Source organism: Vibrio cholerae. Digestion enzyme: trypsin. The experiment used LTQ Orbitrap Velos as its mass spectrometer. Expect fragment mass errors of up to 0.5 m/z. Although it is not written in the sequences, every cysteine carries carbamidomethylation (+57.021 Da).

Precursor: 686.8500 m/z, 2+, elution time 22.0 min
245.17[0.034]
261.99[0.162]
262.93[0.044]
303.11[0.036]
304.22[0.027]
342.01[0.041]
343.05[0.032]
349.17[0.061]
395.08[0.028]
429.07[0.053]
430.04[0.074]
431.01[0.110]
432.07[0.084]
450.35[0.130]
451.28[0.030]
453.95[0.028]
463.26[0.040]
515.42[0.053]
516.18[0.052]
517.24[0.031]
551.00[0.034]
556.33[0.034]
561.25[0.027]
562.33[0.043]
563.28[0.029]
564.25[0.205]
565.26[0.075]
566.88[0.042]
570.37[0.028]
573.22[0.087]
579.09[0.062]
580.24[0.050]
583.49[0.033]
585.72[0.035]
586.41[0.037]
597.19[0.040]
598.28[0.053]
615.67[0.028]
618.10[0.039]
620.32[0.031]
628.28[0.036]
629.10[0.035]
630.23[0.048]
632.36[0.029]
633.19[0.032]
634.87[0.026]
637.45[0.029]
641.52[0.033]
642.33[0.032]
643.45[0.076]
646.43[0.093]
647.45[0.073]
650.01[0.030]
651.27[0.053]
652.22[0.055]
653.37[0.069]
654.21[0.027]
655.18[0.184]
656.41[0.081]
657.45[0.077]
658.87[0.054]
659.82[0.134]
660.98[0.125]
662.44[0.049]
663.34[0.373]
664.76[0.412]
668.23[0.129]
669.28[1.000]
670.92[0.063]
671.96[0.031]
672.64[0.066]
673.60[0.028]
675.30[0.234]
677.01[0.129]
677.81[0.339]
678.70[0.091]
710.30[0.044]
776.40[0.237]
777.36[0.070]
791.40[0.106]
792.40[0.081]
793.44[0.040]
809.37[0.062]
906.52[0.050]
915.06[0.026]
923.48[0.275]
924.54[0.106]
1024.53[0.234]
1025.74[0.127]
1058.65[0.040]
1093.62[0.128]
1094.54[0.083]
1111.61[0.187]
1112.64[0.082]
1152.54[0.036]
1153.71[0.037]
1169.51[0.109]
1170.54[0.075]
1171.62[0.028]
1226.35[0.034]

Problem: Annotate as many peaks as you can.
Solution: 303.11 (y3 +VGK), 450.35 (y4 +F), 564.25 (y5 +N), 663.34 (y6 +V), 776.40 (y7 +I), 923.48 (y8 +F), 1024.53 (y9 +T), 1111.61 (y10 +S), 261.99 (b2 +M(ox)N), 349.17 (b3 +S), 597.19 (b5 +TF), 710.30 (b6 +I), 809.37 (b7 +V), 1169.51 (b10 +NFV), 1093.62 (y10-H2O), 579.09 (b5-H2O), 791.40 (b7-H2O), 1152.54 (b10-NH3), 677.81 (precursor-H2O^2+), 451.28 (y4 iso1), 565.26 (y5 iso1), 777.36 (y7 iso1), 924.54 (y8 iso1), 1112.64 (y10 iso1), 1170.54 (b10 iso1)

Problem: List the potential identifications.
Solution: M(ox)NSTFIVNFVGK
Match probability: 99%

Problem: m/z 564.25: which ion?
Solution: The ion at m/z 564.25 is y5, corresponding to the last 5 residues (NFVGK), charge 1+.

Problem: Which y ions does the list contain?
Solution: y3, y4, y5, y6, y7, y8, y9 and y10.

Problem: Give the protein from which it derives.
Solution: Glycine cleavage system transcriptional repressor (F0M16_06040, A0A5B1C7D2), residues 1 to 12; the same sequence is also encoded elsewhere (other genes: 5).

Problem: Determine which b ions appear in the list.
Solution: b2, b3, b5, b6, b7 and b10.